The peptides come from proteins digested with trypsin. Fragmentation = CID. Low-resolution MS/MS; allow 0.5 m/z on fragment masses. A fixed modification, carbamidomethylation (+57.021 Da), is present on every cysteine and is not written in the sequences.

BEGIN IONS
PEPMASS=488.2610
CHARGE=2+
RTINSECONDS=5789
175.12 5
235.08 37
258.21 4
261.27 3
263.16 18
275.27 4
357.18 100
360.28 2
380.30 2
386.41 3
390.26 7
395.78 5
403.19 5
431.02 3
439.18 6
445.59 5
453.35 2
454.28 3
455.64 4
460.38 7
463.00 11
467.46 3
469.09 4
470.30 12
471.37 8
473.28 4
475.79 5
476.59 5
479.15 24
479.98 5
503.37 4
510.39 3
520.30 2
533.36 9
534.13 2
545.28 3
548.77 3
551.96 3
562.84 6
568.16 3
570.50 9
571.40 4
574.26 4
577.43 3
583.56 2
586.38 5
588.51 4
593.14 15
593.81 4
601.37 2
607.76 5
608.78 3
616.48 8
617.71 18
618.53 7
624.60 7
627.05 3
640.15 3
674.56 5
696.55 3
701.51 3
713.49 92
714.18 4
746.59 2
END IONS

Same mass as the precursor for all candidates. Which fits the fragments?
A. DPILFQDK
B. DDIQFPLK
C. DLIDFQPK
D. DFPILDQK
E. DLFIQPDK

The answer is D, DFPILDQK.

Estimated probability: 99%
Fragment ions: y6++ 357.18 | y6 713.49 | a2 235.08 | p-H2O++ 479.15 | b2 263.16 | y5 616.48 | y3 390.26 | b5 586.38 | b4 473.28 | y2-NH3 258.21 | y4 503.37 | y2 275.27 | b3 360.28